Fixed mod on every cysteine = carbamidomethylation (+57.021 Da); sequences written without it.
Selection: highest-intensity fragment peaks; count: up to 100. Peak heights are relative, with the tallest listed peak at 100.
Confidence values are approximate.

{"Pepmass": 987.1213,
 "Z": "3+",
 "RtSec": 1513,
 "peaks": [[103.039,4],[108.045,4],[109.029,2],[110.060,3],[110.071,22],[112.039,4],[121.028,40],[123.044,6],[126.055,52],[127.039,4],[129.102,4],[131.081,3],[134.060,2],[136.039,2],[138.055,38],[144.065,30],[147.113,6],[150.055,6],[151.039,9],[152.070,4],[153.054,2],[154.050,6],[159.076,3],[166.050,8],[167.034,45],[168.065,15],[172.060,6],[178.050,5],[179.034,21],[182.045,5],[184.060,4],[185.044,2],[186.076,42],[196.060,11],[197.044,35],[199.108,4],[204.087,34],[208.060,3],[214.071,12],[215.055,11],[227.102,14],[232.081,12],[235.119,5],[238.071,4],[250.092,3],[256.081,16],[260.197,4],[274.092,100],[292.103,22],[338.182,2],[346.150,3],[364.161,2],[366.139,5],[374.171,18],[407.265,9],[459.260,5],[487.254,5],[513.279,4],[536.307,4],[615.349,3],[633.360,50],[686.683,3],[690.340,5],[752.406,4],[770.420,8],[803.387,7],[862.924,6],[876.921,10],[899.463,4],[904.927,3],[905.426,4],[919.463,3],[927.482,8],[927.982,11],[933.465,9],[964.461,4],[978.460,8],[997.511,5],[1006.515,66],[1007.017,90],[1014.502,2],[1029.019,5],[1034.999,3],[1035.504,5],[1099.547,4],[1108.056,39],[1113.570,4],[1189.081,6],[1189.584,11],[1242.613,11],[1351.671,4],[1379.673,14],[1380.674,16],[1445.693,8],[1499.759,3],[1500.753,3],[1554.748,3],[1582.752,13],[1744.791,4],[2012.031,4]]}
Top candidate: ASPTRPSSMVVEHPEFLK plus O-linked sugar of composition HexNAc1Hex1NeuAc2 (+947.323 Da), site not determined, 90%
Neutral mass: 2958.342 Da
Matched peaks: 110.071 = immonium H, 129.102 = y1-H2O, 131.081 = a2, 138.055 = oxonium HexNAc fragment, 144.065 = oxonium HexNAc fragment, 147.113 = y1, 159.076 = b2, 168.065 = oxonium HexNAc-2H2O, 186.076 = oxonium HexNAc-H2O, 199.108 = internal PT, 204.087 = oxonium HexNAc, 227.102 = internal PE, 235.119 = internal HP, 260.197 = y2, 274.092 = oxonium NeuAc-H2O, 292.103 = oxonium NeuAc, 346.150 = internal EHP-H2O, 364.161 = internal EHP, 366.139 = oxonium HexHexNAc, 374.171 = internal PEF, 407.265 = y3, 487.254 = internal PEFL, 513.279 = b5, 536.307 = y4, 615.349 = y5-H2O, 633.360 = y5, 690.340 = b13^2+, 752.406 = y6-H2O, 770.420 = y6, 803.387 = b15^2+, 876.921 = b16^2+, 899.463 = y7, 927.482 = y16^2+, 927.982 = y16^2+ 13C, 933.465 = b17^2+, 1006.515 = Y0^2+, 1007.017 = Y0^2+ 13C, 1014.502 = b10, 1108.056 = Y1^2+, 1113.570 = b11, 1242.613 = b12, 1351.671 = a13, 1379.673 = b13, 1380.674 = b13 13C, 1499.759 = y13, 1500.753 = y13 13C, 2012.031 = Y0

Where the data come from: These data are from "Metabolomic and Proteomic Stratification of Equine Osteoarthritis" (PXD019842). Taxonomy: Equus caballus. The digest was prepared with trypsin. Instrument = Q Exactive.